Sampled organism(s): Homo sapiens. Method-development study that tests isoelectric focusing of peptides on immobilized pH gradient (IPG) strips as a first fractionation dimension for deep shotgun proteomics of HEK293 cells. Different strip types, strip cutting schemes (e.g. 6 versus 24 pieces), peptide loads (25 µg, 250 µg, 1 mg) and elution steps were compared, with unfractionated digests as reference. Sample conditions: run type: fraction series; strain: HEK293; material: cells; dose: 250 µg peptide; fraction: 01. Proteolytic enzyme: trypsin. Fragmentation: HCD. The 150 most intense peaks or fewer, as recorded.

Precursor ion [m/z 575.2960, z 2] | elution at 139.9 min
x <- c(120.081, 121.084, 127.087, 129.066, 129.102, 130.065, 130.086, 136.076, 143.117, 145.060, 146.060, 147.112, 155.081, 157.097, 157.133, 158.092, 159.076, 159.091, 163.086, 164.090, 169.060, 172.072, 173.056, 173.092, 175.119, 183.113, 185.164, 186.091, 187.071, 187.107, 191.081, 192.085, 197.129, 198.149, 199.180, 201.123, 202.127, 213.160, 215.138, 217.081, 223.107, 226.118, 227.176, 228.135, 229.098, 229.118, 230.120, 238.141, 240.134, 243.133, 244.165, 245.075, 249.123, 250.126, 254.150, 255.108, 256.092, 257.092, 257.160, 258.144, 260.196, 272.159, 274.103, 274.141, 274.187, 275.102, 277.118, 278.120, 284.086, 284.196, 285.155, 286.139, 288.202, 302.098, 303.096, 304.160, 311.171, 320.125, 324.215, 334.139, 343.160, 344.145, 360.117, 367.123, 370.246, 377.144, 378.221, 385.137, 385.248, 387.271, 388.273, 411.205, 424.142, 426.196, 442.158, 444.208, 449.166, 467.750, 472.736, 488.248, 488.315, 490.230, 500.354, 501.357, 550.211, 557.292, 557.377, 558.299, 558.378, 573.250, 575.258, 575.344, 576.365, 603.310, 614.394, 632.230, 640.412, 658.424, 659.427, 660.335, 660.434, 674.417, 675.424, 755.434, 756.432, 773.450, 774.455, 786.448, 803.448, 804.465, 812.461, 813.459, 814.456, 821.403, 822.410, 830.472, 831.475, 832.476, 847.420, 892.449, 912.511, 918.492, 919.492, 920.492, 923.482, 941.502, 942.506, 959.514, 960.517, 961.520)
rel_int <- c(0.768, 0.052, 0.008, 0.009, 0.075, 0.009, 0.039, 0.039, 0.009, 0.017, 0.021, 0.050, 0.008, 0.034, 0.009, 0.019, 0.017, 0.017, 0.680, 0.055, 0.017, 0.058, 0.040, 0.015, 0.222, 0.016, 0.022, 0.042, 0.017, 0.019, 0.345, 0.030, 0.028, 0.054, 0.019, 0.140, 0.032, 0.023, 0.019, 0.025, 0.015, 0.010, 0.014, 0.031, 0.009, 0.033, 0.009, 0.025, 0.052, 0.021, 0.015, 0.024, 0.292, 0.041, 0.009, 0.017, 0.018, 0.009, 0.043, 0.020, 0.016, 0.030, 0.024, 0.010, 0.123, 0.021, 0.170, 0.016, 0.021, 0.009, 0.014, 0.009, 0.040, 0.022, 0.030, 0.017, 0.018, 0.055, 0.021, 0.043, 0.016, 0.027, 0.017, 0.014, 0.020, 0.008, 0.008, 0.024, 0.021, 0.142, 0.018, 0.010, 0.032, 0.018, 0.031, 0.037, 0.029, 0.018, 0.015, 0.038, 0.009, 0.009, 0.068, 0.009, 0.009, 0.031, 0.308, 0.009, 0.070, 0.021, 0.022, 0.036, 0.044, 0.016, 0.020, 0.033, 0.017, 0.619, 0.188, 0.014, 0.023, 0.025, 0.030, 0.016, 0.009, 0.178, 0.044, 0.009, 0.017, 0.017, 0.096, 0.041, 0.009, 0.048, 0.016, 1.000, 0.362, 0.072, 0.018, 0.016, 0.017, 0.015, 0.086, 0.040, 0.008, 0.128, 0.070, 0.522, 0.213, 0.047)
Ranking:
* [Carbamyl]-FEGDTGLIVR (99%)
Formula: C50H80N14O17 | Monoisotopic mass: 1148.5826 Da | Mass error: -4.5 ppm | Matched intensity: 72% | Bonds covered: 9 of 9 | Source protein: Transcription elongation factor SPT5 (SUPT5H, O00267) | Position in protein: 485-494 | Residues the ladder does not order: none
Fragment ions: 175.119 (y1), 274.187 (y2), 387.271 (y3), 500.354 (y4), 557.377 (y5), 658.424 (y6), 773.450 (y7), 830.472 (y8), 959.514 (y9), 191.081 (b1), 320.125 (b2), 377.144 (b3), 158.092 (y1-NH3), 257.160 (y2-NH3), 370.246 (y3-NH3), 640.412 (y6-H2O), 755.434 (y7-H2O), 378.221 (y7-H2O²⁺), 812.461 (y8-H2O), 941.502 (y9-H2O), 632.230 (b6-H2O), 163.086 (a1), 145.060 (GD-CO internal), 159.076 (TG internal), 169.060 (EG-H2O internal), 173.056 (GD internal), 185.164 (IV-CO internal), 187.071 (EG internal), 199.180 (LI-CO internal), 213.160 (IV internal), 217.081 (DT internal), 227.176 (LI internal), 254.150 (TGL-H2O internal), 256.092 (GDT-H2O internal), 272.159 (TGL internal), 274.103 (GDT internal), 284.086 (EGD-H2O internal), 284.196 (GLI internal), 302.098 (EGD internal), 120.081 (F immonium), 121.084 (F immonium M+1), 164.090 (a1 M+1), 192.085 (b1 M+1), 388.273 (y3 M+1), 501.357 (y4 M+1), 558.378 (y5 M+1), 659.427 (y6 M+1), 660.434 (y6 M+2), 756.432 (y7-H2O M+1), 774.455 (y7 M+1), 813.459 (y8-H2O M+1), 814.456 (y8-H2O M+2), 831.475 (y8 M+1), 832.476 (y8 M+2), 942.506 (y9-H2O M+1), 960.517 (y9 M+1), 961.520 (y9 M+2)